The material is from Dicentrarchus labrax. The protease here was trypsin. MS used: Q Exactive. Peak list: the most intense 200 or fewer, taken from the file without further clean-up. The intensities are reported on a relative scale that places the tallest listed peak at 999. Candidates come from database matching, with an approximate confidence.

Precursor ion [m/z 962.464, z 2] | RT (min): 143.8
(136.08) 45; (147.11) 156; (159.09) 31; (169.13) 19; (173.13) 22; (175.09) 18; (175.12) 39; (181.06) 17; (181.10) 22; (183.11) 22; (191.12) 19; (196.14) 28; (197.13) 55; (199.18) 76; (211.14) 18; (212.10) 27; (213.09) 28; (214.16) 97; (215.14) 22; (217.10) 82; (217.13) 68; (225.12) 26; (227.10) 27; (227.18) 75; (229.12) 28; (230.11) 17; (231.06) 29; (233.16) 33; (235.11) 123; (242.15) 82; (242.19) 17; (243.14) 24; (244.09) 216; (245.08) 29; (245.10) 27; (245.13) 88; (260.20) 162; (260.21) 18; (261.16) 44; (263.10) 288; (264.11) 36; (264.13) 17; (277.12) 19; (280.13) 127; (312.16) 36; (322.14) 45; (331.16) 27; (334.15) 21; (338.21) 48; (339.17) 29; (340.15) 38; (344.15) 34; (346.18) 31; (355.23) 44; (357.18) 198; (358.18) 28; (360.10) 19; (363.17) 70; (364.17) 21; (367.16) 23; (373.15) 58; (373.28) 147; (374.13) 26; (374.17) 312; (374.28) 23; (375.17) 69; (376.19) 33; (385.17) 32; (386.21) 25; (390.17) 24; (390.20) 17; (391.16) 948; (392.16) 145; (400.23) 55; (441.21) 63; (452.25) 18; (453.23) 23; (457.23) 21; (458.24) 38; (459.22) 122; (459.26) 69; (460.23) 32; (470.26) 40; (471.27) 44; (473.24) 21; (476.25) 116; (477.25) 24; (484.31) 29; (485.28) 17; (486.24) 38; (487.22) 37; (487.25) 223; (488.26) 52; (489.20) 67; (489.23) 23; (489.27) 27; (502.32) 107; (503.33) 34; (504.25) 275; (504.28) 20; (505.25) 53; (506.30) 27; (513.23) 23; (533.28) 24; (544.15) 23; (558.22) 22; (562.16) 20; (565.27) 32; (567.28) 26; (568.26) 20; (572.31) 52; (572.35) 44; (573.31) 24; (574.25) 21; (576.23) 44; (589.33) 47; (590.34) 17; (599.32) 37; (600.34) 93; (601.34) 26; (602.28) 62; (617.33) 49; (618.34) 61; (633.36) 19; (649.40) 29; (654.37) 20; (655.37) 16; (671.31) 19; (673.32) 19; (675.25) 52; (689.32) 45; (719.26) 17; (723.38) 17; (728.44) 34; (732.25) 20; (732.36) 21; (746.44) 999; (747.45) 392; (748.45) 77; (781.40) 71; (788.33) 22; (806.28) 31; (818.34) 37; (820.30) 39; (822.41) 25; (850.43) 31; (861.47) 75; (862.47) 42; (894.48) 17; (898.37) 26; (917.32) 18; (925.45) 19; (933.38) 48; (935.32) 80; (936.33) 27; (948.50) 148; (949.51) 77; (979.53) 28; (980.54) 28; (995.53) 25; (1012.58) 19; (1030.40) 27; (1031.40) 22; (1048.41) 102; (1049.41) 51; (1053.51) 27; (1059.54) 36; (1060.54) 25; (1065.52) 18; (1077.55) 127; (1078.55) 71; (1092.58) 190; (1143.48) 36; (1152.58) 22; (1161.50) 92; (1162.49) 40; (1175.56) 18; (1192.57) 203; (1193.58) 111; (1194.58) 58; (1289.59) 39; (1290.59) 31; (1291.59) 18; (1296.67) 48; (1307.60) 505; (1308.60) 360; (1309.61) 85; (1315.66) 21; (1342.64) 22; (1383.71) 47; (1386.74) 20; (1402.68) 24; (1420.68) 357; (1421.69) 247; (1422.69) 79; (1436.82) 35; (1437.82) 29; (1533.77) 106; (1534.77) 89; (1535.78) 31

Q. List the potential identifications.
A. FDQLLDDESDPFEILK, 0.99

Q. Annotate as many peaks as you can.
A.
ion	m/z
y(1)+	147.11
int. LL-CO	199.18
int. DP	213.09
int. QL-CO	214.16
int. EI-CO	215.14
int. PF-CO	217.13
int. EI-H2O	225.12
int. LL	227.18
int. LD	229.12
int. DD	231.06
a(2)+	235.11
int. QL	242.15
y(2)-H2O+	242.19
int. EI	243.14
int. DQ	244.09
int. DE	245.08
int. DQ isotope	245.10
int. PF	245.13
y(2)+	260.20
b(2)+	263.10
b(2)+ isotope	264.11
int. FE	277.12
int. LDD	344.15
int. QLL	355.23
int. DQL	357.18
int. DQL isotope	358.18
int. DDE	360.10
a(3)+	363.17
a(3)+ isotope	364.17
b(3)-H2O+	373.15
y(3)+	373.28
b(3)-NH3+	374.13
int. PFE	374.17
y(3)+ isotope	374.28
int. PFE isotope	375.17
int. FEI	390.20
b(3)+	391.16
b(3)+ isotope	392.16
int. LLDD	457.23
int. DQLL	470.26
a(4)+	476.25
a(4)+ isotope	477.25
y(4)-H2O+	484.31
b(4)-H2O+	486.24
b(4)-NH3+	487.22
int. PFEI	487.25
int. PFEI isotope	488.26
int. DPFE	489.20
y(4)+	502.32
y(4)+ isotope	503.33
b(4)+	504.25
b(4)+ isotope	505.25
a(5)+	589.33
a(5)+ isotope	590.34
b(5)-H2O+	599.32
int. PFEIL	600.34
int. PFEIL isotope	601.34
b(5)+	617.33
y(5)+	649.40
y(6)-H2O+	728.44
b(6)+	732.36
y(6)+	746.44
y(6)+ isotope	747.45
y(6)+ 2nd isotope	748.45
y(14)-H2O++	822.41
y(7)+	861.47
y(7)+ isotope	862.47
y(8)+	948.50
y(8)+ isotope	949.51
y(9)-H2O+	1059.54
y(9)-H2O+ isotope	1060.54
y(9)+	1077.55
y(9)+ isotope	1078.55
y(10)-NH3+	1175.56
y(10)+	1192.57
y(10)+ isotope	1193.58
y(10)+ 2nd isotope	1194.58
y(11)-H2O+	1289.59
y(11)-H2O+ isotope	1290.59
y(11)-H2O+ 2nd isotope	1291.59
y(11)+	1307.60
y(11)+ isotope	1308.60
y(11)+ 2nd isotope	1309.61
y(12)-H2O+	1402.68
y(12)+	1420.68
y(12)+ isotope	1421.69
y(12)+ 2nd isotope	1422.69
y(13)+	1533.77
y(13)+ isotope	1534.77
y(13)+ 2nd isotope	1535.78

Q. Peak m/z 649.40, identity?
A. The peak at m/z 649.40 is y(5)+: the last 5 residues (FEILK), charge 1+.